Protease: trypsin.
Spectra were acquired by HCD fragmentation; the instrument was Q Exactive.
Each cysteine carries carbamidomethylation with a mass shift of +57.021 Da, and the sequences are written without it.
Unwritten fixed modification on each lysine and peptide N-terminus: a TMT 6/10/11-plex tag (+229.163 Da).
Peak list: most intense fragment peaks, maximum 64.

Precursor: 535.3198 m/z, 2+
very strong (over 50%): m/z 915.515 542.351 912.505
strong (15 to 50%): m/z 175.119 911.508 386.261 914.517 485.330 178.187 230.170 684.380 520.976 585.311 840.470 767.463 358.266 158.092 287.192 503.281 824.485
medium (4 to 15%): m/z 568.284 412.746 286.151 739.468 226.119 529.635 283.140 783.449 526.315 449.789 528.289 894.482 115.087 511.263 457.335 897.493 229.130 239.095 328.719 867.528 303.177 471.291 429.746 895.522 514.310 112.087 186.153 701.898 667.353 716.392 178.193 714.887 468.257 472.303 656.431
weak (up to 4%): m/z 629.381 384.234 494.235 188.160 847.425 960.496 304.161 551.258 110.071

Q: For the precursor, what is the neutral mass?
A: Mass (neutral) 1068.625 Da, computed as (m/z − 1.00728) × 2.

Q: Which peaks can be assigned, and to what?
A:
| m/z | ion |
|---|---|
| 112.087 | R-NH3 immonium |
| 158.092 | y1-NH3 |
| 175.119 | y1 |
| 226.119 | internal-PQ |
| 229.130 | y2-NH3 |
| 230.170 | cleaved tag |
| 283.140 | internal-GPQ |
| 286.151 | y3-NH3 |
| 287.192 | b1 |
| 303.177 | y3 |
| 358.266 | a2 |
| 386.261 | b2 |
| 457.335 | a3 |
| 485.330 | b3 |
| 511.263 | y5-NH3 |
| 526.315 | precursor-H2O^2 |
| 528.289 | y5 |
| 542.351 | b4 |
| 568.284 | y6-NH3 |
| 585.311 | y6 |
| 667.353 | y7-NH3 |
| 684.380 | y7 |
| 739.468 | a6 |
| 767.463 | b6 |
| 783.449 | y8 |
| 824.485 | b7 |
| 867.528 | a8 |
| 895.522 | b8 |

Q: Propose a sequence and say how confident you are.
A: GVVGPQGAR
Confidence: secure

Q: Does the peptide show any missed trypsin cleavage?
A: None.

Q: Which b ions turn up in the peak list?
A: b1, b2, b3, b4, b6, b7 and b8.